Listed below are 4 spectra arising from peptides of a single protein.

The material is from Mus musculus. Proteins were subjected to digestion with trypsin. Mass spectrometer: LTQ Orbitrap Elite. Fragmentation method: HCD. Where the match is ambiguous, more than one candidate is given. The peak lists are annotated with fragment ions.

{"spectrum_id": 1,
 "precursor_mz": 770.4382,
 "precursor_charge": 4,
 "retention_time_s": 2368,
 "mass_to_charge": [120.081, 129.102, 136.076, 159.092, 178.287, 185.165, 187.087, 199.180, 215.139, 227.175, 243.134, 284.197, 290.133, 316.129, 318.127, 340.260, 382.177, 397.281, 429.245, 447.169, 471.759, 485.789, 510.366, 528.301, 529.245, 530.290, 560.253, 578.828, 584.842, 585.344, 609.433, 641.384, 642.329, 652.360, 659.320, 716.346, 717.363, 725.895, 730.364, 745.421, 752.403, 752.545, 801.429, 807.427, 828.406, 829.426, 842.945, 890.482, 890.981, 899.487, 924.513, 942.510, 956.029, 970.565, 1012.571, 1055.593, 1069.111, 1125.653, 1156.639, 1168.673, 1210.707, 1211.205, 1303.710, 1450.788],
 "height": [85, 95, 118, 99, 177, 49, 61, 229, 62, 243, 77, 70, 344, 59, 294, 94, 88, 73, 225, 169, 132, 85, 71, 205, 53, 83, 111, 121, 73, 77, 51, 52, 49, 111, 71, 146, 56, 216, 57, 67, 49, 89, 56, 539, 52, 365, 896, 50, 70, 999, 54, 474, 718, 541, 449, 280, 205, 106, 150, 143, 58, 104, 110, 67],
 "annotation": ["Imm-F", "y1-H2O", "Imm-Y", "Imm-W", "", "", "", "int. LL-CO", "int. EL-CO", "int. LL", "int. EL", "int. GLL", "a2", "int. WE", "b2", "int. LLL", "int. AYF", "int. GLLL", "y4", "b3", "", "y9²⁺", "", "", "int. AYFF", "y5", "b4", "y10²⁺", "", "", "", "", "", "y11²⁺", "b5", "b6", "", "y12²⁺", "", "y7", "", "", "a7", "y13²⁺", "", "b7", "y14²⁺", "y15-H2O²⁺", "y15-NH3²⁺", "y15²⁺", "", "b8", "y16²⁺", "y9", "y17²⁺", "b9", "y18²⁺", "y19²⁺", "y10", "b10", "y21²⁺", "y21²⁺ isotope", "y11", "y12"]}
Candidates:
- MWELVGLLLLILAYFFWPKSKTPNAK	99%

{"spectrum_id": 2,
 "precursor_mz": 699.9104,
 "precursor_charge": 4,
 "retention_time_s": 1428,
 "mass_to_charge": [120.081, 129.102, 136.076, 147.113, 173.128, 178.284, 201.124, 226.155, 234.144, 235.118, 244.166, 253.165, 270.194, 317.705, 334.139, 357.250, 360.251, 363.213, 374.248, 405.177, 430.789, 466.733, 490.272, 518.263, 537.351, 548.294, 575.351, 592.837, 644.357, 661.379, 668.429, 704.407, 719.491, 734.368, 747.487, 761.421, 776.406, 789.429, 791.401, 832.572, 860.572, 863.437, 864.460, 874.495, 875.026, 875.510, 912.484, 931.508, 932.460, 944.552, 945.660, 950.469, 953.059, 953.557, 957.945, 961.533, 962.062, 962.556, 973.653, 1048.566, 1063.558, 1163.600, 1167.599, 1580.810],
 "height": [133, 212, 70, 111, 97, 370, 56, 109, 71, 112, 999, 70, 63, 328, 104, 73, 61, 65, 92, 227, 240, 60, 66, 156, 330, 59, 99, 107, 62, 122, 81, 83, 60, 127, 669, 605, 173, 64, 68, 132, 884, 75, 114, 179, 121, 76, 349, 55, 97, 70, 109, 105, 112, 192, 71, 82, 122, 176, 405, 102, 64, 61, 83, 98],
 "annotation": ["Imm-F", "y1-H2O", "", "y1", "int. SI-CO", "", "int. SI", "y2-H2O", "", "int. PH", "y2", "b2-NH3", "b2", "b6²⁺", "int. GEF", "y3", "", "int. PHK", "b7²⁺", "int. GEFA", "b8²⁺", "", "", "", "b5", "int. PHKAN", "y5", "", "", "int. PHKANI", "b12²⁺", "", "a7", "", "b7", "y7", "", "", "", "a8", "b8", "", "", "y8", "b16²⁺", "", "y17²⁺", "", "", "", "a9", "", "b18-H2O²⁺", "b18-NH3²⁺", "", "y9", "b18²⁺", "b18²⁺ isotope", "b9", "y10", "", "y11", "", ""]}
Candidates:
- IRPVAPLLIPHKANIDSSIGEFAIPK	99%

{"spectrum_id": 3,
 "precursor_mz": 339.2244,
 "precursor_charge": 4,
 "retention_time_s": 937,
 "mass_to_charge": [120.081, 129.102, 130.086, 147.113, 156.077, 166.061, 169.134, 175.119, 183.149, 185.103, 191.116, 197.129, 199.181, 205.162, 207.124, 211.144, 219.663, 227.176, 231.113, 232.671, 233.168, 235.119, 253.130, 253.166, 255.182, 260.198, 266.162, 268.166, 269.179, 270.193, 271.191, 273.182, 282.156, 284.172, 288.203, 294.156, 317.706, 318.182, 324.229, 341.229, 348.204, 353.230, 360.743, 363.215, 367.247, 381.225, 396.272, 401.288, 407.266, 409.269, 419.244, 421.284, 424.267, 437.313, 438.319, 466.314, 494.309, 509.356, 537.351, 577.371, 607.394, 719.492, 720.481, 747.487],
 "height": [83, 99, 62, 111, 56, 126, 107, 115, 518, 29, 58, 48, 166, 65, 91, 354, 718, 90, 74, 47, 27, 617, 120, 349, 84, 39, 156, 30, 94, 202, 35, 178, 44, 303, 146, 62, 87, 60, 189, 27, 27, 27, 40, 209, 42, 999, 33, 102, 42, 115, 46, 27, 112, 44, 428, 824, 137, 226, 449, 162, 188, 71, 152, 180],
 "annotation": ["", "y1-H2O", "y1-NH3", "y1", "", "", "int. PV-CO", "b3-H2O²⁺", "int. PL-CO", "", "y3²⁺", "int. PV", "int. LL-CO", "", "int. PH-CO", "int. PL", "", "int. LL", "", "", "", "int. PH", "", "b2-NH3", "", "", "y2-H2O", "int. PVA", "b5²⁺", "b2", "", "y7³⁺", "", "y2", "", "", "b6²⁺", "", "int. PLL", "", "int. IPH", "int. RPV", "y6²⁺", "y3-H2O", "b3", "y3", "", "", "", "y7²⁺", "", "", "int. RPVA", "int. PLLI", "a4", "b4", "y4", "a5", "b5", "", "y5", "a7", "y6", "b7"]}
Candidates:
- IRPVAPLLIPHK	99%

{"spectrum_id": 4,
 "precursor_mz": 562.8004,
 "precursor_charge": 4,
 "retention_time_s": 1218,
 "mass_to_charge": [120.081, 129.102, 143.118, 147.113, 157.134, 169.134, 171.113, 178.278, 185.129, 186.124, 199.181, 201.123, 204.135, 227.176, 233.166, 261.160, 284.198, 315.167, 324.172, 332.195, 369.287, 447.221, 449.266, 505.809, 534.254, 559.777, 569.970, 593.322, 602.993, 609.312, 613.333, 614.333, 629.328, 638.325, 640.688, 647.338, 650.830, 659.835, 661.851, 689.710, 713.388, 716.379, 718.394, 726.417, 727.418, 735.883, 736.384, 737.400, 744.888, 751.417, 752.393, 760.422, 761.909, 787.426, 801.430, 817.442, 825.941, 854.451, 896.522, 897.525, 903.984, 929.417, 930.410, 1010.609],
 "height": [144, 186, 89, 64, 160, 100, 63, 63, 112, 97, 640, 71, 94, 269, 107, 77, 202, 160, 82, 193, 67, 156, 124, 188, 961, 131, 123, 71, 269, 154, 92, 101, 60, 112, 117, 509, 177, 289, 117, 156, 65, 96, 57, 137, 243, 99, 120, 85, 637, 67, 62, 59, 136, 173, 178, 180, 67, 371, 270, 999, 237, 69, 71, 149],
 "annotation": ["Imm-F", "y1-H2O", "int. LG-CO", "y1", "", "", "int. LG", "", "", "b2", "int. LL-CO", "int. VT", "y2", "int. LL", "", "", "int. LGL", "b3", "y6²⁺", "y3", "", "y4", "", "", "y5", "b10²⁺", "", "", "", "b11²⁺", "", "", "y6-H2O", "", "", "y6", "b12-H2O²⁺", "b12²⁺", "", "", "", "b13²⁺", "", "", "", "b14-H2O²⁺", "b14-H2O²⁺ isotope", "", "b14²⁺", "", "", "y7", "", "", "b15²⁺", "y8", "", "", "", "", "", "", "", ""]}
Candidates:
- GKEFSGRPQMVTLGLLSDQGK	99%

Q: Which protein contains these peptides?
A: Steroid 17-alpha-hydroxylase/17,20 lyase (Cyp17a1, P27786).

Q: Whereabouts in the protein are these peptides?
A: MWELVGLLLLILAYFFWPKSKTPNAK (1-26), GKEFSGRPQMVTLGLLSDQGK (90-110), IRPVAPLLIPHK (362-373), IRPVAPLLIPHKANIDSSIGEFAIPK (362-387).

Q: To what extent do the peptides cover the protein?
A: Out of 507 residues, 73; that is 14%.